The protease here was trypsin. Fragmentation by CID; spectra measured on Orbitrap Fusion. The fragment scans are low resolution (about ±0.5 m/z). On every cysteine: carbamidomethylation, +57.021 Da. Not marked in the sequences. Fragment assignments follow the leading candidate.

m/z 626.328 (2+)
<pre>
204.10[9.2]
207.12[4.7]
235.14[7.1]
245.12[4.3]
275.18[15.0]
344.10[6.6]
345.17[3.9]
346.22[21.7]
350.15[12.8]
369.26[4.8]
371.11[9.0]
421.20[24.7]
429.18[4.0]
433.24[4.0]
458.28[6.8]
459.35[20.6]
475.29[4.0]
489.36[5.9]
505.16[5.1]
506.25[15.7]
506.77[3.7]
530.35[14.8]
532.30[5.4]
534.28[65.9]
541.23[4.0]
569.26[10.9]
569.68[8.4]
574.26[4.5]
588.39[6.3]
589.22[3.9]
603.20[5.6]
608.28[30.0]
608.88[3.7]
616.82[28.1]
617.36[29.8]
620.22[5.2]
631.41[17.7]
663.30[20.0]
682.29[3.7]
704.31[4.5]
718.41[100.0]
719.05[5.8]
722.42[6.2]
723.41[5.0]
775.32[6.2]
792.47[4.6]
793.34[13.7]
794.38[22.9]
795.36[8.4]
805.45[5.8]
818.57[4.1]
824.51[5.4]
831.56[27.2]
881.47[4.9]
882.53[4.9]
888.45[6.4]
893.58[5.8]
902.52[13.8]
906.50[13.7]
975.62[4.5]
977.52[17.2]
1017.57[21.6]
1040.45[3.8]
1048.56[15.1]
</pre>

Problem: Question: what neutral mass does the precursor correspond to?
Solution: 1250.641 Da, the result of (m/z minus 1.00728) times 2.

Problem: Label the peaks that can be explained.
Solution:
204.10 → y(2) +GK
275.18 → y(3) +A
346.22 → y(4) +A
459.35 → y(5) +L
530.35 → y(6) +A
631.41 → y(7) +T
718.41 → y(8) +S
831.56 → y(9) +I
902.52 → y(10) +A
1017.57 → y(11) +D
235.14 → b(2) +AY
350.15 → b(3) +D
421.20 → b(4) +A
534.28 → b(5) +I
722.42 → b(7) +ST
793.34 → b(8) +A
906.50 → b(9) +L
977.52 → b(10) +A
1048.56 → b(11) +A
603.20 → b(6)-H2O
704.31 → b(7)-H2O
775.32 → b(8)-H2O
888.45 → b(9)-H2O
207.12 → a(2)
506.25 → a(5)
617.36 → precursor-H2O^2

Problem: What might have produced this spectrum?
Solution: AYDAISTALAAGK 99%

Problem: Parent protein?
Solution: Peptidase M41 domain-containing protein (AB1Y20_012196, A0AB34IQK0), residues 323 to 335.

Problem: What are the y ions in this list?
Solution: y2, y3, y4, y5, y6, y7, y8, y9, y10 and y11.

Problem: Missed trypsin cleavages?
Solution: The peptide contains none.

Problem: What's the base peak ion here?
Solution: That peak, m/z 718.41, is y(8): the last 8 residues (STALAAGK), charge 1+.